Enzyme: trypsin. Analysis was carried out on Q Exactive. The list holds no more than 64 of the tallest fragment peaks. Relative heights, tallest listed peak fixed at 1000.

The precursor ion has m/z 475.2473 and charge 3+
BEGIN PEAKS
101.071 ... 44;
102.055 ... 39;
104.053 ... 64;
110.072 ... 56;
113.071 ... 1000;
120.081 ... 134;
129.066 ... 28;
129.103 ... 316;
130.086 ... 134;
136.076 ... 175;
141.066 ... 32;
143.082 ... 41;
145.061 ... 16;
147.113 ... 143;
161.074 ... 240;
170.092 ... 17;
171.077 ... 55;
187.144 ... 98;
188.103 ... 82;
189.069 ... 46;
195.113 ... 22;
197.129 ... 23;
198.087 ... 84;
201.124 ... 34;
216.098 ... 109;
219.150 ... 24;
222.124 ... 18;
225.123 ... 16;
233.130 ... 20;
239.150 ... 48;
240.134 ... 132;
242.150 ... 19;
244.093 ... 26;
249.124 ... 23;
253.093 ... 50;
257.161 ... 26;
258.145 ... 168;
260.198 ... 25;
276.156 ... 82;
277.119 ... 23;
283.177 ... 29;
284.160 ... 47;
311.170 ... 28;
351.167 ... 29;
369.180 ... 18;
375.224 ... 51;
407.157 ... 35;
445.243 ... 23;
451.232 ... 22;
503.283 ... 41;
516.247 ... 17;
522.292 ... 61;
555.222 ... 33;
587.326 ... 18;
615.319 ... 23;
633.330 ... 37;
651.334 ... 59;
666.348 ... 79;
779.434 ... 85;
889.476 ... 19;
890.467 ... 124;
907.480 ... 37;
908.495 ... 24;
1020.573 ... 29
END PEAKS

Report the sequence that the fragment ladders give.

Precursor: m/z 475.2473; charge: 3+; neutral mass: 1422.720 Da.

y ions: C-terminus first, starting mass water plus a proton (19.018):
y1 147.113: +128.095 = K
y2 276.156: +129.043 = E
y3 375.224: +99.068 = V
y4 522.292: +147.068 = F
y5 651.334: +129.042 = E
y6 779.434: +128.100 = K
y7 907.480: +128.046 = Q
y8 1020.573: +113.093 = L/I
From the last y ion up to MH+: 403.15 = an unresolved gap

Reading, N- to C-terminus: (403.15 Da)LQKEFVEK (unresolved stretches are given as masses). L = Leu or Ile.

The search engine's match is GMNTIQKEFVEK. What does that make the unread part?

403.15 Da is GMNT, whose residues add up to 403.153.
Total: 1422.718 Da calculated, 1422.720 Da from the precursor.

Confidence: confident, 99%
Annotation: 101.071 = immonium Q; 102.055 = immonium E; 104.053 = immonium M; 120.081 = immonium F; 129.103 = y1-H2O; 130.086 = y1-NH3; 147.113 = y1; 161.074 = a2; 189.069 = b2; 258.145 = y2-H2O; 276.156 = y2; 375.224 = y3; 445.243 = y7-H2O^2; 516.247 = b9-H2O^2; 522.292 = y4; 633.330 = y5-H2O; 651.334 = y5; 779.434 = y6; 889.476 = y7-H2O; 890.467 = y7-NH3; 907.480 = y7; 1020.573 = y8